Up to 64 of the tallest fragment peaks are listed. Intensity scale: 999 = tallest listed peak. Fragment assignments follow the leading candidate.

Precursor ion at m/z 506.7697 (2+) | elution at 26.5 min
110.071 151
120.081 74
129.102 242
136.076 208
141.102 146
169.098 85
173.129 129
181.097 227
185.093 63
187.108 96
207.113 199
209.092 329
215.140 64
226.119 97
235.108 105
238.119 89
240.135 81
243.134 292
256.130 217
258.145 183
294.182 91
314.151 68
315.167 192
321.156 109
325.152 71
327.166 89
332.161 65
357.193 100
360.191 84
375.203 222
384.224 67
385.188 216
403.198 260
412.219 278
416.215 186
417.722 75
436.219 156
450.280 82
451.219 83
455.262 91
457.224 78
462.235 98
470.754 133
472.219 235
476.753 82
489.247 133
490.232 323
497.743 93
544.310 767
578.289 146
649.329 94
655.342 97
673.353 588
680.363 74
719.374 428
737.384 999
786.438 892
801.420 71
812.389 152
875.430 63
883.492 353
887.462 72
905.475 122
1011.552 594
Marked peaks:
258.15  y3 +PAA
315.17  y4 +G
416.22  y5 +T
544.31  y6 +K
673.35  y7 +E
786.44  y8 +L
883.49  y9 +P
240.14  y3-H2O
655.34  y7-H2O
209.09  b2-H2O
451.22  b4-H2O
680.36  b6-H2O
737.38  b7-H2O
417.72  b8-H2O^2+
905.48  b9-H2O
141.10  internal PA-CO
169.10  internal PA
215.14  internal LE-CO
226.12  internal GPA
238.12  internal TGP-H2O
243.13  internal LE
256.13  internal TGP
327.17  internal TGPA
384.22  internal KTGP
Possible peptides: {"EPLEKTGPAA": "very high"}
Chemical formula: C44H73N11O16
Calculated monoisotopic mass: 1011.5237 Da
Error: +1.2 ppm
Matched intensity: 50%
Bond coverage: 7 of 9
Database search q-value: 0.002

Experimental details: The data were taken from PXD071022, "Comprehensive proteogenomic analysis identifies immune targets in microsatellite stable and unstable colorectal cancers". The material is from Homo sapiens. Sample details: material: primary tumor tissue (colon); clinical group: colorectal adenocarcinoma; extract: HLA class I peptides (W6/32 immunoprecipitation). Protease treatment was omitted before the peptides were measured. Which instrument? Orbitrap Ascend.